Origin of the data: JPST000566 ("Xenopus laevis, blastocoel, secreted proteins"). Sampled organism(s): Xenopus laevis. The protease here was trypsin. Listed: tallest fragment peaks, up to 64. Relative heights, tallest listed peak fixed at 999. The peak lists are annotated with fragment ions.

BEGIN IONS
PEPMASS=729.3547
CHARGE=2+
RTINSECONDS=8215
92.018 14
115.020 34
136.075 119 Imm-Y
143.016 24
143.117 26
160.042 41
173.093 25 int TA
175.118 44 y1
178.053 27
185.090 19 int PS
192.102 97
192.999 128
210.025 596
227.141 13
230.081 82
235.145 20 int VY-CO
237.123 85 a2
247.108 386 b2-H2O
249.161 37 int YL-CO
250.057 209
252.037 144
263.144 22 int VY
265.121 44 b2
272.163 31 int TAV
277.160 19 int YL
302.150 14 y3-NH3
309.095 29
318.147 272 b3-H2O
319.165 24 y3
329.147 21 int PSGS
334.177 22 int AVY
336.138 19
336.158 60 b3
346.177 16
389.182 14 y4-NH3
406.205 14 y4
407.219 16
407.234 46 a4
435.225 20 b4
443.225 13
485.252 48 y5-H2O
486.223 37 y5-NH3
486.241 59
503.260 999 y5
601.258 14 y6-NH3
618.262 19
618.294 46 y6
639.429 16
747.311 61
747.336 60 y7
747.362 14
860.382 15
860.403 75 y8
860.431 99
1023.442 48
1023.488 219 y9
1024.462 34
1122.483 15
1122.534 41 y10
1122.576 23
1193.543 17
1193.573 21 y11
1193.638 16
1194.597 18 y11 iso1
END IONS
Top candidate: YTAVYLEDPSGSR (prob. 0.99)
Modifications: none
Elemental formula: C64H96N16O23
Precursor mass error: +7.8 ppm
Matched intensity: 60%
Cleavages seen: 10 of 12
Order taken from the database: Y1-T2, G11-S12